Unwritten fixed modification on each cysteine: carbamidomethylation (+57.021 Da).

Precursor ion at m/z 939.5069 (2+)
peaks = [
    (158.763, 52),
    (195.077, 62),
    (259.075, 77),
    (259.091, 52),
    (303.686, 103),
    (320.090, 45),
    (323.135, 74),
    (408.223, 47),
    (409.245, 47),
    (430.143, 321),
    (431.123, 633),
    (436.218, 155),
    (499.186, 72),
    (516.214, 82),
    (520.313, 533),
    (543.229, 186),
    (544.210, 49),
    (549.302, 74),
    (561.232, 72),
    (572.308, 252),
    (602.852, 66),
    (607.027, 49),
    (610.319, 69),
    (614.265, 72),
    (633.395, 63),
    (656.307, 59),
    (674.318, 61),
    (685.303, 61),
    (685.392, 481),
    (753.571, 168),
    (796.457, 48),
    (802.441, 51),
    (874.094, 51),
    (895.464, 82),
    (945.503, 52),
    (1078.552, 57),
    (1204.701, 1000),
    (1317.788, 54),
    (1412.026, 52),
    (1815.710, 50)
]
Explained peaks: [(1204.701, "y10"), (431.123, "b4-NH3"), (520.313, "y4"), (685.392, "internal-PPTIYI"), (430.143, "b4-H2O"), (572.308, "internal-PPTIY"), (543.229, "b5-H2O"), (259.075, "b2-NH3"), (561.232, "b5"), (610.319, "b6-CH4SO"), (602.852, "y10++"), (633.395, "y5"), (674.318, "b6"), (656.307, "b6-H2O"), (1317.788, "y11"), (544.210, "b5-NH3"), (796.457, "y6"), (409.245, "internal-LPPT"), (320.090, "internal-M[+15.9949]GD")]
Interpretation: QM[+15.9949]GDLLPPTIYIPYLK
Confidence in the match: fairly confident, 90%
Protein: Nuclear pore complex protein Nup205 (NUP205, Q92621) | Position in protein: 500-515 | Organism: Homo sapiens

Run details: Conditions of this sample: material: SDS-PAGE gel band of immunoprecipitate; treatment: immunoprecipitation with monoclonal antibody; extract: antibody pull-down, in-gel digest. The digesting enzyme was trypsin. Fragmentation = HCD.